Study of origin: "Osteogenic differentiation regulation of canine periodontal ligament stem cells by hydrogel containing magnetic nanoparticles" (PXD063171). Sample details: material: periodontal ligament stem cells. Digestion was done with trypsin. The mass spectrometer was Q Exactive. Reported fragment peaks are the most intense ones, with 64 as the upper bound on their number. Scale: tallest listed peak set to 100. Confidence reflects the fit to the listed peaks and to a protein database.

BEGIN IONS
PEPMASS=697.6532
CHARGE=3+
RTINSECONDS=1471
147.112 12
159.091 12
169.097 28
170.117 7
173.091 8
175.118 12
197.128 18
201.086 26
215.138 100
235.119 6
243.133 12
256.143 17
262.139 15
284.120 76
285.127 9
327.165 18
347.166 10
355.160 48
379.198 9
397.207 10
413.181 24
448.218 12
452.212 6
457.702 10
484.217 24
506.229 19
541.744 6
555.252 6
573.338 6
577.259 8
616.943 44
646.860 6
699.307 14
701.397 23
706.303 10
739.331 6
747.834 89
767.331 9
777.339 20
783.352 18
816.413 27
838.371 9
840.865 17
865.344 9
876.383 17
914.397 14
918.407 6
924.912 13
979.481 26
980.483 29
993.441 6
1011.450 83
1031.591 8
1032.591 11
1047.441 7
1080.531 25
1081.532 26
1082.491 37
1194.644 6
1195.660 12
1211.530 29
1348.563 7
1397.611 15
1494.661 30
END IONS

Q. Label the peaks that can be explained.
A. 147.11 -> y1 +K | 262.14 -> y2 +D | 448.22 -> y3 +W | 577.26 -> y4 +E | 706.30 -> y5 +E | 777.34 -> y6 +A | 914.40 -> y7 +H | 457.70 -> y7²⁺ | 1011.45 -> y8 +P | 506.23 -> y8²⁺ | 1082.49 -> y9 +A | 541.74 -> y9²⁺ | 1211.53 -> y10 +E | 1397.61 -> y11 +W | 699.31 -> y11²⁺ | 1494.66 -> y12 +P | 747.83 -> y12²⁺ | 783.35 -> y13²⁺ +A | 840.87 -> y14²⁺ +D | 876.38 -> y15²⁺ +A | 924.91 -> y16²⁺ +P | 616.94 -> y16³⁺ | 243.13 -> b2 +EI | 993.44 -> y8-H2O | 215.14 -> a2 | 169.10 -> internal PA | 173.09 -> internal EA-CO | 201.09 -> internal EA | 235.12 -> internal PH | 355.16 -> internal PADA | 397.21 -> internal IPAD | 413.18 -> internal PWE | 452.21 -> internal PADAP | 484.22 -> internal APWE | 159.09 -> immonium W

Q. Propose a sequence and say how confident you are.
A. EIPADAPWEAPHAEEWDK (prob. 99%)